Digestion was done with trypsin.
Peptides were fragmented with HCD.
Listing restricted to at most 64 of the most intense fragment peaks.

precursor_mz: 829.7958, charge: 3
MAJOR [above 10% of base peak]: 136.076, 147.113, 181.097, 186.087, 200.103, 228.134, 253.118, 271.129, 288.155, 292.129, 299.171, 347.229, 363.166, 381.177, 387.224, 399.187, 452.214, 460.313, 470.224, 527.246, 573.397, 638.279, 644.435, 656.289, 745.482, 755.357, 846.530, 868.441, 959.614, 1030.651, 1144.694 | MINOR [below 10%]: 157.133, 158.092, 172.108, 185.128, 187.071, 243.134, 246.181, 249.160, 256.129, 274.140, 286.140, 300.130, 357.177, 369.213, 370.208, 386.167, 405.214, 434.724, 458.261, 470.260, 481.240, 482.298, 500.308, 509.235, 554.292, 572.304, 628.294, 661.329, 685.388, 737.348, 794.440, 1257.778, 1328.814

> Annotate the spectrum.
136.076 is immonium Y, 147.113 is y1, 157.133 is int AL-CO, 158.092 is int NA-CO, 172.108 is int QA-CO, 185.128 is int AL, 186.087 is int NA, 187.071 is int GE, 200.103 is int QA, 228.134 is int LN, 243.134 is a2, 246.181 is y2, 253.118 is b2-H2O, 256.129 is int TTA-H2O, 271.129 is b2, 274.140 is int TTA, 286.140 is int GEV, 292.129 is int YQ, 299.171 is int ALN, 347.229 is y3, 357.177 is int AGEV, 363.166 is int YQA, 370.208 is int ALNA, 381.177 is b3-H2O, 386.167 is int QAGE, 387.224 is int AITT, 399.187 is b3, 405.214 is int LYQ, 452.214 is b4-H2O, 460.313 is y4, 470.224 is b4, 509.235 is b5-H2O, 527.246 is b5, 573.397 is y5, 628.294 is a6, 638.279 is b6-H2O, 644.435 is y6, 656.289 is b6, 737.348 is b7-H2O, 745.482 is y7, 755.357 is b7, 846.530 is y8, 868.441 is b8, 959.614 is y9, 1030.651 is y10, 1144.694 is y11, 1257.778 is y12, 1328.814 is y13

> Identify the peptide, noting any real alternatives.
- (+42.01)-LDQAGEVLYQALNAITTAILTVK, probability 99%

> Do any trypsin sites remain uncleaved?
None were missed.

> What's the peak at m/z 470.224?
The annotation at m/z 470.224 is b4, which stands for the first 4 residues (LDQA), charge 1+.

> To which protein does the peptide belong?
Titin (TTN, Q8WZ42), residues 12387 to 12409.